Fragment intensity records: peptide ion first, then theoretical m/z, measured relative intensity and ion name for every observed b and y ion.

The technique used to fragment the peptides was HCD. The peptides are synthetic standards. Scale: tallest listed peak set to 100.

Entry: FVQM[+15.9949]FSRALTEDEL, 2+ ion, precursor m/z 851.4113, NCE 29
132.102 48 y1
247.144 30 b2
261.145 35 y2
375.203 26 b3
376.171 13 y3
492.242 30 b8^2
505.214 13 y4
522.238 13 b4
599.308 13 b10^2
606.262 13 y5
719.346 17 y6
721.343 22 b12^2
728.343 13 y12^2
912.440 13 b7
983.477 17 b8
1033.516 30 y9
1096.561 65 b9
1180.584 39 y10
1197.609 100 b10
1326.651 30 b11
1327.620 35 y11
1441.678 74 b12
1570.721 17 b13

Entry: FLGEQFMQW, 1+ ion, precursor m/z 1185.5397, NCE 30
205.097 20 y1
261.160 100 b2
318.181 53 b3
333.156 67 y2
447.224 64 b4
464.196 15 y3
575.282 81 b5
722.351 74 b6
853.391 45 b7
981.450 19 b8

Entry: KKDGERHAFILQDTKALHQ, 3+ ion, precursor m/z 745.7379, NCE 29
129.102 42 b2^2
147.076 100 y1
257.197 8 b2
284.135 18 y2
372.224 4 b3
397.219 4 y3
461.746 3 b8^2
535.281 8 b9^2
591.823 10 b10^2
648.365 8 b11^2
712.394 8 b12^2
769.907 3 b13^2
812.426 5 y7
903.984 3 y15^2
922.485 3 b8
932.495 12 y16^2
940.485 5 y8
976.539 4 b17^2
990.008 15 y17^2
1045.069 5 b18^2
1053.569 5 y9
1054.056 5 y18^2

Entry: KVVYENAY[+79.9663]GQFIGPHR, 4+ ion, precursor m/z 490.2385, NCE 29
175.119 13 y1
205.119 4 y3^2
228.171 2 b2
233.630 9 y4^2
290.172 5 y5^2
312.178 4 y2
327.239 20 b3
363.706 9 y6^2
409.189 4 y10^3
409.231 20 y3
427.735 2 y7^2
456.246 17 y8^2
466.252 100 y4
577.761 14 y9^2
579.336 30 y5
613.279 6 y10^2
619.345 16 b5
670.301 2 y11^2
726.405 28 y6
733.388 13 b6
804.425 5 b7
911.485 5 y8

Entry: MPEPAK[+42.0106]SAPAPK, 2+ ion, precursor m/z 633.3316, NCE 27
147.113 3 y1
229.101 17 b2
244.166 45 y2
315.203 3 y3
358.143 80 b3
406.237 6 y8^2
412.255 17 y4
454.764 77 y9^2
455.196 2 b4
483.293 8 y5
519.285 14 y10^2
526.233 3 b5
567.811 100 y11^2
570.325 22 y6
696.339 6 b6
740.430 5 y7
783.371 3 b7
811.467 5 y8
854.408 8 b8
908.520 95 y9
1022.498 19 b10
1037.563 20 y10
1134.615 15 y11

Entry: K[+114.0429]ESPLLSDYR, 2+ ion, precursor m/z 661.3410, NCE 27
175.119 3 y1
327.166 1 y5^2
338.182 46 y2
372.188 34 b2
432.235 1 y7^2
453.209 5 y3
459.220 37 b3
475.751 2 y8^2
540.241 27 y4
653.325 14 y5
669.357 6 b5
766.409 5 y6
782.441 12 b6
863.462 69 y7
869.473 3 b7
950.494 100 y8
984.500 15 b8
1079.537 16 y9
1147.563 1 b9

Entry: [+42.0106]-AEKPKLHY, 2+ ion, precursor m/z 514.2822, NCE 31
182.081 8 y1
243.098 3 b2
319.140 53 y2
371.193 3 b3
393.237 17 y6^2
423.745 83 b7^2
432.224 16 y3
457.758 6 y7^2
468.245 1 b4
560.319 6 y4
657.372 100 y5
709.424 12 b6
785.467 12 y6
846.483 4 b7
914.509 5 y7

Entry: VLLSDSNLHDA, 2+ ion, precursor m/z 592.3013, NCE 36
205.082 2 y2
213.160 93 b2
326.244 3 b3
342.141 100 y3
455.225 12 y4
569.268 8 y5
656.300 21 y6
771.327 16 y7
858.359 59 y8
971.443 40 y9
1084.527 6 y10

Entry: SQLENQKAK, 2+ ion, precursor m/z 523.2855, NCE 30
147.113 11 y1
216.098 92 b2
218.150 13 y2
329.182 12 b3
346.245 7 y3
415.740 14 y7^2
458.225 4 b4
474.303 5 y4
479.769 5 y8^2
588.346 23 y5
717.389 46 y6
830.473 100 y7
899.458 5 b8

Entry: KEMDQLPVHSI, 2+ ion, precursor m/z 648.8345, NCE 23
110.071 16 imm H
132.102 2 y1
219.134 9 y2
258.145 3 b2
356.193 36 y3
389.185 5 b3
455.261 2 y4
504.212 25 b4
539.771 100 b9^2
552.314 53 y5
583.287 68 b10^2
632.271 4 b5
665.398 10 y6
745.355 31 b6
793.457 11 y7
842.408 2 b7
908.484 5 y8
941.476 31 b8
1039.524 10 y9
1078.535 4 b9
1168.567 11 y10